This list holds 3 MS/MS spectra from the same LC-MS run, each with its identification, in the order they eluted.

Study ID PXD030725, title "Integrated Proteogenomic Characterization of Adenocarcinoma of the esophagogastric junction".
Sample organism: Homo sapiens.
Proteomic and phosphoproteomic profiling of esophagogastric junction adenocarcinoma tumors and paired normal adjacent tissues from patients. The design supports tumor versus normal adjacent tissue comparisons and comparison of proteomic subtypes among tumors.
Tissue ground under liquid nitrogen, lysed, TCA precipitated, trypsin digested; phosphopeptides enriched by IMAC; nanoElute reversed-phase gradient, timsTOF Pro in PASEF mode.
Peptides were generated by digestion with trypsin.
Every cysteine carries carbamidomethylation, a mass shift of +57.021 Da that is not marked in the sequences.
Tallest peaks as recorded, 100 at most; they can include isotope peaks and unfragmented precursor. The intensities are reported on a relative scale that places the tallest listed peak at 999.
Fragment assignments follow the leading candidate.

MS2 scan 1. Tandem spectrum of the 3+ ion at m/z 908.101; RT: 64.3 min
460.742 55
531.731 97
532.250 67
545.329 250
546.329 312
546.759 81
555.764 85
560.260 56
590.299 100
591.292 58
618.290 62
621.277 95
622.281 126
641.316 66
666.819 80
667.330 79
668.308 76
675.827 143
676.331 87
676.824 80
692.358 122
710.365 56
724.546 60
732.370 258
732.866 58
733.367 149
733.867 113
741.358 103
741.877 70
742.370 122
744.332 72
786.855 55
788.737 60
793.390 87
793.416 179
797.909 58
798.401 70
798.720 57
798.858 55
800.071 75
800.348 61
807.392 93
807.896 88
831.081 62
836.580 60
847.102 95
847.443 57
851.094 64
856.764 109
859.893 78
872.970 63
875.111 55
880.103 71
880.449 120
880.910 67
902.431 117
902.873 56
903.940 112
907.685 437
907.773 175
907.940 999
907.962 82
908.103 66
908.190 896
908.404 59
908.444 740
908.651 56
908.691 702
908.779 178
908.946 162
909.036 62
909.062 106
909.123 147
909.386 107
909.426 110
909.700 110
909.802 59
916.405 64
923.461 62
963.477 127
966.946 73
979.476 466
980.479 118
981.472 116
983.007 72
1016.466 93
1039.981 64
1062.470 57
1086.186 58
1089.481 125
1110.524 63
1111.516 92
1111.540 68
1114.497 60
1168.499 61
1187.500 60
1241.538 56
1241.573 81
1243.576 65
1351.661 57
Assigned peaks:
b10-H2O++	532.250
y5+	545.329
y10-H2O++	546.759
y10++	555.764
y11++	621.277
b12++	641.316
b13-H2O++	675.827
b13-H2O++ iso1	676.331
y6+	692.358
b14-H2O++	732.370
b14-H2O++ iso1	732.866
y7+	793.416
precursor-NH3+++	902.431
precursor+++	908.103
y9+	979.476
y9+ iso1	980.479
y19-H2O++	1039.981
b20++	1089.481
y10+	1110.524
y11+	1241.573
Matches:
* GLQVVEHACSVTSLMMGETM[+15.9949]PSITK (high, 90%)
Protein: Methylmalonate-semialdehyde/malonate-semialdehyde dehydrogenase [acylating], mitochondrial (ALDH6A1, Q02252)
Stretches of unproven order: G1-T12, S13-L14, G17-E18, P21-K25

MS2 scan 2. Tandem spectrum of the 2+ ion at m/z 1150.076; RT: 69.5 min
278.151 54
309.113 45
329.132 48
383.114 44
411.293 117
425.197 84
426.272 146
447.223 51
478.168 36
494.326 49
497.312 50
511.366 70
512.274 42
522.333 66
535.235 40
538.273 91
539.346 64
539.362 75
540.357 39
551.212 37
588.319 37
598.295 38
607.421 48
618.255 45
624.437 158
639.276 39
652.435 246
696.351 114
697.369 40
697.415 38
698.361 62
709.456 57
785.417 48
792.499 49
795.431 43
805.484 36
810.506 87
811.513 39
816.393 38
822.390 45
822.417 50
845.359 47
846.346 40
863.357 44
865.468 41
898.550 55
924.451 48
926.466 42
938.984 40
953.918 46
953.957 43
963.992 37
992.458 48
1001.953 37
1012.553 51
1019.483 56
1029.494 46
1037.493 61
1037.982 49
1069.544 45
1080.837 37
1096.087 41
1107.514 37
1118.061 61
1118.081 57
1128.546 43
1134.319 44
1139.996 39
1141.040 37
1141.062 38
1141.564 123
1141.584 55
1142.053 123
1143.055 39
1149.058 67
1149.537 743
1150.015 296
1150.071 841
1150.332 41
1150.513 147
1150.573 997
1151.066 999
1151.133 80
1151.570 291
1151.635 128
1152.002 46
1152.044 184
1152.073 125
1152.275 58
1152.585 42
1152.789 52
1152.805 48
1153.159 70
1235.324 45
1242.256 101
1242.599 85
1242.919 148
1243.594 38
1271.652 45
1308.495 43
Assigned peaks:
y3+	425.197
b4+	426.272
b5-NH3+	522.333
b5+	539.362
b6+	652.435
y6+	696.351
b7+	709.456
b8-H2O+	792.499
y7+	795.431
b8+	810.506
b8+ iso1	811.513
y8-H2O+	924.451
y18-H2O++	992.458
y9+	1029.494
precursor-H2O++	1141.062
precursor-NH3++	1141.564
precursor++	1150.071
precursor++ iso1	1150.573
precursor++ iso2	1151.066
precursor++ iso3	1151.570
Matches:
* LLAQLLGTSEEDSM[+15.9949]VGTLYDK (high, 90%)
Protein: MYG1 exonuclease (MYG1, Q9HB07)
Stretches of unproven order: L1-Q4, S9-D12, S13-M14, G16-L18, Y19-K21

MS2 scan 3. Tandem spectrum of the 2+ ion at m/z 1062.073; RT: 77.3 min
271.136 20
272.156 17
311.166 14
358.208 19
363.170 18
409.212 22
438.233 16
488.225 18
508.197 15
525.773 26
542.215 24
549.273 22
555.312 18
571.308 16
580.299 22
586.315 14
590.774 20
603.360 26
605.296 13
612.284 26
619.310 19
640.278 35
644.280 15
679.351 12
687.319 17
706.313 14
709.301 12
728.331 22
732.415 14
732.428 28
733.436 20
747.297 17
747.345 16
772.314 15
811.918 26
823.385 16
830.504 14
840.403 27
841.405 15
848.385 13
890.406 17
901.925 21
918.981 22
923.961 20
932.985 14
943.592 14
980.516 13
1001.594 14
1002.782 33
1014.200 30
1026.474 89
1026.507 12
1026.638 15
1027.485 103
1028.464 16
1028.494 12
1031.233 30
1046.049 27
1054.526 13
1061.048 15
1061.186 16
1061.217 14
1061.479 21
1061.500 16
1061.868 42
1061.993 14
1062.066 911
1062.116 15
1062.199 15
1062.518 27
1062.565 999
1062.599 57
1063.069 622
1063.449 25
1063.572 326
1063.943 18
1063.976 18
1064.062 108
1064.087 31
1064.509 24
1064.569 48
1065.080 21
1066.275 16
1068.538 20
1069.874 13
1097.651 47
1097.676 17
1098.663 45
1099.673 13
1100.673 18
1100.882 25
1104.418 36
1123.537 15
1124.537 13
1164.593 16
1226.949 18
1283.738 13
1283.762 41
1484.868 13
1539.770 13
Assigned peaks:
b4-H2O+	363.170
b11++	590.774
y5+	603.360
b6+	640.278
b7-H2O+	709.301
y7+	830.504
b8+	840.403
b8+ iso1	841.405
b17-NH3++	923.961
y8+	943.592
b18-NH3++	980.516
b9+	1026.474
b9+ iso1	1027.485
b9+ iso2	1028.494
precursor++	1062.066
y10+	1097.651
y10+ iso1	1098.663
y10+ iso2	1099.673
b10+	1123.537
b10+ iso1	1124.537
y11+	1283.738
Matches:
* HGVSCVSLWPGIVQTELLK (high, 90%)
Protein: Dehydrogenase/reductase SDR family member 1 (DHRS1, Q96LJ7)
Stretches of unproven order: H1-V6, S7-L8, V13-Q14, T15-K19